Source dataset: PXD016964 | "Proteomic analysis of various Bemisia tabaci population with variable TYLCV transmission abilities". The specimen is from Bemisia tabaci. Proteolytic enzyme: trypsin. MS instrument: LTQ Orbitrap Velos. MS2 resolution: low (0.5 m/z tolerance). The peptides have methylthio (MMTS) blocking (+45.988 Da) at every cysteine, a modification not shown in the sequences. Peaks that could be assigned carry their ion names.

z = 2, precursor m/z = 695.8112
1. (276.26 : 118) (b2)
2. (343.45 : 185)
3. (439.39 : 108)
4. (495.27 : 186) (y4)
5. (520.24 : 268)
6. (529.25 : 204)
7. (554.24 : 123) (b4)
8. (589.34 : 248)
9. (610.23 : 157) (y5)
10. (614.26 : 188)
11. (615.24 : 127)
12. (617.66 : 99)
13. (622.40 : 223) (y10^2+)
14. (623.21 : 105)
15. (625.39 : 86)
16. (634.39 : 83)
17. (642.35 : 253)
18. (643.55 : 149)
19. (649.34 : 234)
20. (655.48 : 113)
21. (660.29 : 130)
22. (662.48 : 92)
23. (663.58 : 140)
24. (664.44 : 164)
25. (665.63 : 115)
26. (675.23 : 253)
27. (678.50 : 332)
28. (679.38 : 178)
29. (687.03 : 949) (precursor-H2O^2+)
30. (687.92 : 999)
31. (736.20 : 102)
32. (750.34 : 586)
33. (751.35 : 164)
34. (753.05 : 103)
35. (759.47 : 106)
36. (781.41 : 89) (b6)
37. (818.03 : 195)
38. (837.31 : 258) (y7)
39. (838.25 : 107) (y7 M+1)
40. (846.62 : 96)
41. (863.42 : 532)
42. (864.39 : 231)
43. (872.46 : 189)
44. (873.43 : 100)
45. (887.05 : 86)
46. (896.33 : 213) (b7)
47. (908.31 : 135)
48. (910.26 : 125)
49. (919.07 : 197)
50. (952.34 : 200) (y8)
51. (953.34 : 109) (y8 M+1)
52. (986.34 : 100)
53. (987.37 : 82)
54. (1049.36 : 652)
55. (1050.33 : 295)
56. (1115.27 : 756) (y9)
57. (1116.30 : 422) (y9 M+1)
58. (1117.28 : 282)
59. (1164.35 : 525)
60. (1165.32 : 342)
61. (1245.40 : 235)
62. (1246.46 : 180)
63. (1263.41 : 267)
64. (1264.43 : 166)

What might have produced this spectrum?
FKYDNIDQACK
Confidence: very high, 99%

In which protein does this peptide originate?
Epimerase family protein SDR39U1 (BEMITA_LOCUS8047, A0A9P0AD24), residues 297 to 307.

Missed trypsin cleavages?
Cleavage did not occur after K2; the total is 1.